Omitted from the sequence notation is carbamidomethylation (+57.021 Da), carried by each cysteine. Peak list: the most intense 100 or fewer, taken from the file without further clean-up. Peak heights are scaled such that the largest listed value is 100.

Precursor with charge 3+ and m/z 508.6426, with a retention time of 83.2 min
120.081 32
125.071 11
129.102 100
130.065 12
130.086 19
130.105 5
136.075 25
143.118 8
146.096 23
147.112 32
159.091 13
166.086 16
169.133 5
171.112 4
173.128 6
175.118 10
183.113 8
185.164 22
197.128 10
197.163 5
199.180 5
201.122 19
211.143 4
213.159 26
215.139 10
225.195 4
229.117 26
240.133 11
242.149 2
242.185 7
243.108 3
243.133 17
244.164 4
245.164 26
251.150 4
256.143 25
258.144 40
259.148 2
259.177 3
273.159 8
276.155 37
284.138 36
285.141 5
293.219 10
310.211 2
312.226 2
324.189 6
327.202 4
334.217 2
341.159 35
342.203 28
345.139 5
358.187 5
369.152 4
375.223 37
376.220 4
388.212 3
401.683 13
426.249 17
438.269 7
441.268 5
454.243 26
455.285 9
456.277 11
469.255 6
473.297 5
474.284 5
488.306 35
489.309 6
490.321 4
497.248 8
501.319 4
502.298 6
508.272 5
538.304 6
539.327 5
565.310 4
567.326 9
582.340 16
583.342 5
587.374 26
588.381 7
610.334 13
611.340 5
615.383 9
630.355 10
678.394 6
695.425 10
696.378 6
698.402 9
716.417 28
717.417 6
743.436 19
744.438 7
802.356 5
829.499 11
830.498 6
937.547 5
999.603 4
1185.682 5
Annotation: 147.112 y1+, 276.155 y2+, 375.223 y3+, 488.306 y4+, 587.374 y5+, 716.417 y6+, 829.499 y7+, 999.603 y9+, 1185.682 y10+, 242.185 b2+, 582.340 b5+, 695.425 b6+, 937.547 b8+, 129.102 y1-H2O+, 130.086 y1-NH3+, 258.144 y2-H2O+, 698.402 y6-H2O+, 565.310 b5-NH3+, 678.394 b6-NH3+, 312.226 internal-VLV, 324.189 internal-LEV-H2O, 341.159 internal-PWG, 342.203 internal-LEV, 441.268 internal-EVLV, 454.243 internal-PWGL, 455.285 internal-LLEV, 469.255 internal-KPWG, 567.326 internal-PWGLL, 159.091 imm(W), 130.105 y1-H2O+ isotope, 259.148 y2-H2O+ isotope, 489.309 y4+ isotope, 583.342 b5+ isotope, 588.381 y5+ isotope, 717.417 y6+ isotope, 830.498 y7+ isotope
Best match: LKPWGLLEVLVEK
Estimated probability: 99%
Competing matches: none found
Mods: none; Formula: C74H122N16O18; Precursor error: -4.1 ppm; Matched intensity: 48%; Cleavages seen: 11 of 12; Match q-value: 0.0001; Observed mass: 1522.906 Da

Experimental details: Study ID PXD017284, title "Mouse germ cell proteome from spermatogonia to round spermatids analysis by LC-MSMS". The sample derives from Mus musculus. Sample details: material: male germ cells; fraction: fraction 5. Enzymatic digestion was performed using trypsin. Precursors were fragmented using HCD; instrument: Q Exactive HF.